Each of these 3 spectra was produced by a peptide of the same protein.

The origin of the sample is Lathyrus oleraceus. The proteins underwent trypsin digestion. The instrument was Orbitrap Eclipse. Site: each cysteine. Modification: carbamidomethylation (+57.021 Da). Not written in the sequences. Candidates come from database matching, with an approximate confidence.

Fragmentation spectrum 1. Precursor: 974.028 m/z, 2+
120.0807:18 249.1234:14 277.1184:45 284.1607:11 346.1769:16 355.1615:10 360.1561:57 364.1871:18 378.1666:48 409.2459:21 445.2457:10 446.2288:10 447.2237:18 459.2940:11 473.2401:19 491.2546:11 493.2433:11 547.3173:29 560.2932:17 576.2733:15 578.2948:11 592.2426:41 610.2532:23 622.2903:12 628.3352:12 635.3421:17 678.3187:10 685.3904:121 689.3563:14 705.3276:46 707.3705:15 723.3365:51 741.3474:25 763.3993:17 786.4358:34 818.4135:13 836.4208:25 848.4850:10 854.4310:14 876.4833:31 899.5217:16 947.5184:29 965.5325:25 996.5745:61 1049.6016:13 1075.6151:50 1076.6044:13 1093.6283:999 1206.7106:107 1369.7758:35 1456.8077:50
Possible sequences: {"FETLSYLPPLTPEQLAK": "99%"}
Annotation: {"y10": 1093.6283, "y6": 685.3904, "y11": 1206.7106, "y9": 996.5745, "b3-H2O": 360.1561, "b6-H2O": 723.3365, "y13": 1456.8077, "y10-H2O": 1075.6151, "b3": 378.1666, "b2": 277.1184, "y12": 1369.7758, "y7": 786.4358, "y10²⁺": 547.3173, "b7-H2O": 836.4208, "b6": 741.3474, "int. PPLT": 409.2459, "b4-H2O": 473.2401, "int. LSY": 364.1871, "immonium F": 120.0807, "int. PPLTPE": 635.3421, "int. LSY-H2O": 346.1769, "y8": 899.5217, "b7": 854.4310, "a2": 249.1234, "y10-NH3": 1076.6044, "y4": 459.2940, "b4": 491.2546, "int. PEQ": 355.1615}

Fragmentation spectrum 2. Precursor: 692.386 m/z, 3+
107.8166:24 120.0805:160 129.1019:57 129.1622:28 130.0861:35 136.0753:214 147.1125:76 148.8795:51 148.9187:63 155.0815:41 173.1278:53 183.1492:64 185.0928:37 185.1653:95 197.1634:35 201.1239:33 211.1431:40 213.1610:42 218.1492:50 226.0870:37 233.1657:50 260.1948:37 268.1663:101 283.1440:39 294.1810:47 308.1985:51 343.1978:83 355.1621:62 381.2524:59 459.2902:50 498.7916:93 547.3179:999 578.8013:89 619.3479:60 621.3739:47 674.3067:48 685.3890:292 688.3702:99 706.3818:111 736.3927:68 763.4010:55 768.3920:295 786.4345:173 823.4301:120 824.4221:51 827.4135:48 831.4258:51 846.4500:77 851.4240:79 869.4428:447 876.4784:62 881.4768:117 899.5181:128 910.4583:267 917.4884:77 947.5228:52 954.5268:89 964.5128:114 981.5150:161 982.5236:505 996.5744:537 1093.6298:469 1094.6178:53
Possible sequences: {"KFETLSYLPPLTPEQLAK": "99%"}
Annotation: {"y10²⁺": 547.3179, "y9": 996.5744, "b8": 982.5236, "y10": 1093.6298, "b7": 869.4428, "y6": 685.3890, "immonium Y": 136.0753, "y7": 786.4345, "immonium F": 120.0805, "y8": 899.5181, "b8-H2O": 964.5128, "b6": 706.3818, "b6-H2O": 688.3702, "y9²⁺": 498.7916, "a8": 954.5268, "y6²⁺": 343.1978, "b7-H2O": 851.4240, "y1": 147.1125, "int. LP-CO": 183.1492, "int. PEQ": 355.1621, "b5": 619.3479, "y1-H2O": 129.1019, "int. LPP": 308.1985, "y2": 218.1492, "y4": 459.2902, "int. LP": 211.1431, "y1-NH3": 130.0861, "y2-NH3": 201.1239}

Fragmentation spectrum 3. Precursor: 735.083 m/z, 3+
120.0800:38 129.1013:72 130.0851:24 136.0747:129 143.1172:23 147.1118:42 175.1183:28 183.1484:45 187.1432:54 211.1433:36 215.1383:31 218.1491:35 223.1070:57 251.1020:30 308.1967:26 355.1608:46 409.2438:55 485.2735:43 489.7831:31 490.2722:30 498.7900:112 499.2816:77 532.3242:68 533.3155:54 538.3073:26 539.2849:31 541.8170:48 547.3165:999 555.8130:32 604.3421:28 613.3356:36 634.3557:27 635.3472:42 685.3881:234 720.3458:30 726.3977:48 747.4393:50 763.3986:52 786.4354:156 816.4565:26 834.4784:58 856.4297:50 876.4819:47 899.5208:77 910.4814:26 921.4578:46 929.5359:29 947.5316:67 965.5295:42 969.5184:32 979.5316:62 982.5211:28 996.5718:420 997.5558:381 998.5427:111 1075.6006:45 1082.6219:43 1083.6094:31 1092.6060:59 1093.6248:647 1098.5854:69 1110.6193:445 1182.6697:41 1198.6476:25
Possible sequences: {"KKFETLSYLPPLTPEQLAK": "99%"}
Annotation: {"y10²⁺": 547.3165, "y10": 1093.6248, "b9": 1110.6193, "y9": 996.5718, "y6": 685.3881, "y7": 786.4354, "immonium Y": 136.0747, "y9²⁺": 498.7900, "y8": 899.5208, "b2²⁺": 129.1013, "b8-H2O": 979.5316, "b9-H2O": 1092.6060, "b7": 834.4784, "int. SY-CO": 223.1070, "int. PPLT": 409.2438, "int. TL-CO": 187.1432, "b6": 747.4393, "int. PEQ": 355.1608, "int. LP-CO": 183.1484, "a9": 1082.6219, "y1": 147.1118, "immonium F": 120.0800, "int. LP": 211.1433, "y2": 218.1491, "b9²⁺": 555.8130, "int. PEQLA": 539.2849, "y9-H2O²⁺": 489.7831, "int. TL": 215.1383, "int. SY": 251.1020, "b10²⁺": 604.3421, "b5": 634.3557, "int. LPP": 308.1967, "b7-H2O": 816.4565, "y10-H2O²⁺": 538.3073, "y1-NH3": 130.0851}

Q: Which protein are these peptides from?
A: Ribulose bisphosphate carboxylase small subunit, chloroplastic (RBCS, A0A9D5BGR9, Pisum sativum).

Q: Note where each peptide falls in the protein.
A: KKFETLSYLPPLTPEQLAK (67-85), KFETLSYLPPLTPEQLAK (68-85), FETLSYLPPLTPEQLAK (69-85).

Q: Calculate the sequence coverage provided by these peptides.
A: Covered residues: 19/180 (11%).